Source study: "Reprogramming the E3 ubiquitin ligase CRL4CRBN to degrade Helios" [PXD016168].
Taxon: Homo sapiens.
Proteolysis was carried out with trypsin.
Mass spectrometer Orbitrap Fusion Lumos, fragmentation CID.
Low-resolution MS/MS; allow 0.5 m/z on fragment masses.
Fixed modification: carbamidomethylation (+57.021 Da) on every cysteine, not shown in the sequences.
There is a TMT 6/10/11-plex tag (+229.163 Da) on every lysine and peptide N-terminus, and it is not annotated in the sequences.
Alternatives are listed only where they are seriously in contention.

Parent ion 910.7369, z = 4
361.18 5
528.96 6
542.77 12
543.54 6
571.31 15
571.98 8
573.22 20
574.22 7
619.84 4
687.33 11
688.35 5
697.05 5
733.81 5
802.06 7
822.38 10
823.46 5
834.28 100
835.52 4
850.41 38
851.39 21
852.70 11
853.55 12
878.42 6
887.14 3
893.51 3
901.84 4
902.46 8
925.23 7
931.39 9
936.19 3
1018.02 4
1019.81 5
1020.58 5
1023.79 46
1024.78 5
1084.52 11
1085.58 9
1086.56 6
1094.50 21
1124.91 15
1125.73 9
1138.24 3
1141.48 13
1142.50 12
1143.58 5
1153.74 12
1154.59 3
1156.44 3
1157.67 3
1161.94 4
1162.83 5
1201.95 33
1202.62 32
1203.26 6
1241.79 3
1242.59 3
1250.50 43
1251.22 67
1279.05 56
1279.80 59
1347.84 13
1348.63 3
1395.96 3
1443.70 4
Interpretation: MPDGGYPHGPPGPLGLLGVRPGMPPQPQGPAPLR [fairly high, 90%]
Modified residues: only the fixed ones
Formula: C162[13C]4H260N45[15N]O42S2
Calculated monoisotopic mass: 3638.9169 Da
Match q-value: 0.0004
Residues the ladder does not order: P2-D3, P7-H8, P11-G12, P13-L14, G15-M23, P24-R34
Peak identities: {"b1": 361.18, "b8²⁺": 542.77, "b9²⁺": 571.31, "b3": 573.22, "b3 iso1": 574.22, "b10²⁺": 619.84, "b5": 687.33, "b5 iso1": 688.35, "a6": 822.38, "y25³⁺": 834.28, "b6": 850.41, "b6 iso1": 851.39, "y20²⁺": 1019.81, "b8": 1084.52, "b8 iso1": 1085.58, "y22²⁺": 1124.91, "b9": 1141.48, "b9 iso1": 1142.50, "y11": 1157.67, "y24²⁺": 1201.95, "y25²⁺": 1250.50, "y26²⁺": 1279.05, "y28²⁺": 1395.96}